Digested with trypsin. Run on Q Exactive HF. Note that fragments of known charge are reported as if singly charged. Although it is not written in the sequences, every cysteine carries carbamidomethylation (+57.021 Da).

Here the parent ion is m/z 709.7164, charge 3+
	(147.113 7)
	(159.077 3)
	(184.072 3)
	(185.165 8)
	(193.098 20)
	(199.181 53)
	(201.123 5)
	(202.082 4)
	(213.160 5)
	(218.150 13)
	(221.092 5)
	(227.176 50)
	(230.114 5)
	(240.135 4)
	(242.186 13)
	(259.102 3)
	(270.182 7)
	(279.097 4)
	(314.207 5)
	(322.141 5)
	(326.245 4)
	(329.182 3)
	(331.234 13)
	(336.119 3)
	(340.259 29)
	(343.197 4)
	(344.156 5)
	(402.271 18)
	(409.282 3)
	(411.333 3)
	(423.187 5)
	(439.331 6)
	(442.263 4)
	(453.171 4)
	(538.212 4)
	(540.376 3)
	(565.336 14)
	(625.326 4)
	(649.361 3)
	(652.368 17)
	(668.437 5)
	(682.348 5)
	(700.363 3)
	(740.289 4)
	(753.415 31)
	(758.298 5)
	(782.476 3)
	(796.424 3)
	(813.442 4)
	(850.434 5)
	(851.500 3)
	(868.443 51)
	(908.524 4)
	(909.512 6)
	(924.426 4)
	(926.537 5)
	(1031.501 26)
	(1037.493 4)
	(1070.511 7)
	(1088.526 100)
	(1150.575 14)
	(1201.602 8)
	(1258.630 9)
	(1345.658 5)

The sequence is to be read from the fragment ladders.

The 3+ precursor ion, m/z 709.7164, has neutral mass 2126.127 Da.

y series, read from the C-terminus, starting from water plus a proton (19.018):
y1 147.113: +128.095 = K
y2 218.150: +71.037 = A
y3 331.234: +113.084 = L/I
y4 402.271: +71.037 = A
y5 565.336: +163.065 = Y
y6 652.368: +87.032 = S
y7 753.415: +101.047 = T
y8 868.443: +115.028 = D
y9 1031.501: +163.058 = Y
y10 1088.526: +57.025 = G
y11 1201.602: +113.076 = L/I
y12 1258.630: +57.028 = G
y13 1345.658: +87.028 = S
Whole peptide (MH+) minus the last y ion: 781.48 = an unassigned stretch

b series (read from the N-terminus; start 1.007, a proton):
b2 227.176: +226.169 = perhaps L/I + L/I
b3 340.259: +113.083 = L/I
b4 439.331: +99.072 = V
b5 540.376: +101.045 = T
b? 668.437: +128.061 = perhaps Q, or A + G (order unknown)
b? 782.476: +114.039 = N
b? 926.537: +144.061 = perhaps G + S (order unknown)

Reading, N- to C-terminus: {226.169}LVT{128.061}NSGLGYDTSYALAK (unresolved stretches are given as masses). Any L could be I.

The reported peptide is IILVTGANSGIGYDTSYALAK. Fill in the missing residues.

226.169 Da is II, whose residues add up to 226.168.
128.061 Da is GA, whose residues add up to 128.059.
Total: 2126.126 Da calculated, 2126.127 Da from the precursor.

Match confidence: very strong
Assignments: 147.113 = y1; 159.077 = int(TG); 184.072 = int(NS-H2O); 185.165 = int(LV-CO); 193.098 = int(GY-CO); 199.181 = a2; 201.123 = y2-NH3; 202.082 = int(NS); 213.160 = int(LV); 218.150 = y2; 221.092 = int(GY); 227.176 = b2; 230.114 = int(TGA); 259.102 = int(NSG); 279.097 = int(YD); 314.207 = y3-NH3; 322.141 = int(SYA); 326.245 = int(ILV); 329.182 = int(VTGA); 331.234 = y3; 336.119 = int(GYD); 340.259 = b3; 344.156 = int(TGAN); 402.271 = y4; 411.333 = a4; 423.187 = int(TSYA); 439.331 = b4; 540.376 = b5; 565.336 = y5; 652.368 = y6; 668.437 = b7; 753.415 = y7; 782.476 = b8; 850.434 = y8-H2O; 851.500 = b9-H2O; 868.443 = y8; 908.524 = b10-H2O; 909.512 = b10-NH3; 926.537 = b10; 1031.501 = y9; 1070.511 = y10-H2O; 1088.526 = y10; 1201.602 = y11; 1258.630 = y12; 1345.658 = y13